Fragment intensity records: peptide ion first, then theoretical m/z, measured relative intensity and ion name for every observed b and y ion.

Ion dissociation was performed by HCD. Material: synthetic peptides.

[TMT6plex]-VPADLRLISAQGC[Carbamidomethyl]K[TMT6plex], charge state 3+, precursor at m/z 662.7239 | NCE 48
329.239 999 b1
376.276 440 y1
426.291 30 b2
440.231 30 y6++
441.274 50 b6++
497.328 100 b3
553.315 90 y8++
593.328 260 y3
612.355 549 b4
687.908 200 y10++
721.386 80 y4
725.440 50 b5
792.424 60 y5
829.466 40 y13++
879.456 170 y6
992.540 70 y7

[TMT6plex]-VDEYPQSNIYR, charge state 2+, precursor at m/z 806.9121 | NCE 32
175.119 500 y1
329.239 400 b1
444.266 899 b2
573.308 699 b3
736.371 999 b4
877.453 699 y7
961.483 200 b6
1040.516 500 y8
1162.558 300 b8
1169.559 699 y9
1275.642 200 b9
1284.585 599 y10
1438.705 200 b10

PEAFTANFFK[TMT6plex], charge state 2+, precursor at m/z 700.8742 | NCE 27
227.103 589 b2
298.140 769 b3
376.276 659 y1
445.208 370 b4
523.344 999 y2
546.256 150 b5
617.293 150 b6
670.413 539 y3
731.336 90 b7
784.456 739 y4
855.493 569 y5
878.404 70 b8
956.540 519 y6
1103.609 230 y7
1174.646 140 y8

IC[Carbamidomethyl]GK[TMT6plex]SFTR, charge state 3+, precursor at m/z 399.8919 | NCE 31
175.119 100 y1
274.122 30 b2
276.167 20 y2
423.235 20 y3
434.266 40 y5++
462.777 699 y6++
510.267 70 y4
542.792 999 y7++

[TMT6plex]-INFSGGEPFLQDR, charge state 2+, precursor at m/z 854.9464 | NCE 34
175.119 939 y1
290.146 90 y2
343.254 669 b1
418.204 90 y3
457.297 470 b2
531.289 70 y4
604.366 240 b3
691.398 230 b4
748.419 90 b5
775.410 919 y6
805.441 160 b6
904.452 50 y7
934.483 999 b7
961.474 70 y8
1018.495 190 y9
1105.527 310 y10
1178.604 230 b9
1252.596 200 y11
1291.688 120 b10
1366.639 669 y12
1419.747 40 b11
1534.774 250 b12

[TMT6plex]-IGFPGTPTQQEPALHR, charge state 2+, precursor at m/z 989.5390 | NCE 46
175.119 549 y1
312.178 150 y2
343.254 519 b1
400.276 999 b2
425.262 60 y3
496.299 30 y4
547.344 390 b3
593.352 490 y5
701.418 90 b5
722.394 30 y6
802.466 90 b6
850.453 30 y7
978.512 20 y8
1000.567 10 b8
1128.625 10 b9
1176.612 50 y10
1431.734 20 y13

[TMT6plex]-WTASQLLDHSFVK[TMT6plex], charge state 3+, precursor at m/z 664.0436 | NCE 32
376.276 450 y1
416.250 80 b1
423.755 500 y5++
475.344 400 y2
481.269 200 y6++
517.297 60 b2
537.811 90 y7++
588.334 220 b3
594.353 50 y8++
622.413 689 y3
641.343 470 b9++
675.366 90 b4
684.859 529 b10++
701.898 30 y10++
709.445 999 y4
737.417 30 y11++
758.393 100 b11++
787.941 90 y12++
803.425 450 b5
807.927 110 b12++
846.503 230 y5
916.509 490 b6
961.530 260 y6
1029.593 200 b7
1074.615 70 y7
1144.620 709 b8

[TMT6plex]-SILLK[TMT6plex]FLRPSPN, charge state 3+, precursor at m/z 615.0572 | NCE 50
133.061 110 y1
230.114 999 y2
317.146 90 y3
317.202 799 b1
414.198 60 y4
430.286 629 b2
507.360 619 b5++
543.370 579 b3
570.299 30 y5
580.894 160 b6++
637.436 70 b7++
656.454 230 b4
683.383 20 y6
830.452 30 y7

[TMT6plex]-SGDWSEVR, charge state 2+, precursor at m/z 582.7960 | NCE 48
175.119 999 y1
274.187 440 y2
317.202 140 b1
374.224 100 b2
403.230 50 y3
489.251 969 b3
490.262 200 y4
675.330 170 b4
676.341 350 y5
762.362 150 b5
848.390 20 y7
891.405 50 b6